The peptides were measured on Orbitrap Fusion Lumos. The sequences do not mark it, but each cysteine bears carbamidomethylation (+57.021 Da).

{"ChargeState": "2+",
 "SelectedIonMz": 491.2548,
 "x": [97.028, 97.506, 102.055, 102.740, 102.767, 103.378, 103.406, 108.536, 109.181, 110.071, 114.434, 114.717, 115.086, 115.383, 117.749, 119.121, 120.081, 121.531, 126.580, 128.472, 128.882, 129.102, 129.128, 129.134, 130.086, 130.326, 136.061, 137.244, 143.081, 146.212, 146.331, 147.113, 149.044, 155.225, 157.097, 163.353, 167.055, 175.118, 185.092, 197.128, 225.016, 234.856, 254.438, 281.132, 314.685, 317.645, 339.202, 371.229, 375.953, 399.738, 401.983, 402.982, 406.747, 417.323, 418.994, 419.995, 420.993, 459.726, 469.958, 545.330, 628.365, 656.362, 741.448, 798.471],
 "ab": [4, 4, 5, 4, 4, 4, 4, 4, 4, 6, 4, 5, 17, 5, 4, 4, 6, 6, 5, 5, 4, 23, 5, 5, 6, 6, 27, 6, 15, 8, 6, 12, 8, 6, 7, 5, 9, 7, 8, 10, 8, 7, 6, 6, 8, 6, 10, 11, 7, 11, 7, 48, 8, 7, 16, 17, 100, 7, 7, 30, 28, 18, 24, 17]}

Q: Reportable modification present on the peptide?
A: Yes, the peptide carries phosphorylation on T4.

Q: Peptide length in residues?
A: Residue count: 9.

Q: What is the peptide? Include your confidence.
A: AALT(+79.97)PTTVK (confidence 99%)

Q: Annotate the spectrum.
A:
115.086 → a2
129.102 → y1-H2O
130.086 → y1-NH3
143.081 → b2
147.113 → y1
314.685 → y6-H3PO4^2+
339.202 → b4-H3PO4
371.229 → y7-H3PO4^2+
406.747 → y8-H3PO4^2+
545.330 → y5
628.365 → y6-H3PO4
741.448 → y7-H3PO4

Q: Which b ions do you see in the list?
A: b2.

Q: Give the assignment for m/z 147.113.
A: The ion observed at m/z 147.113 is y1. It represents the last residue (K), charge 1+.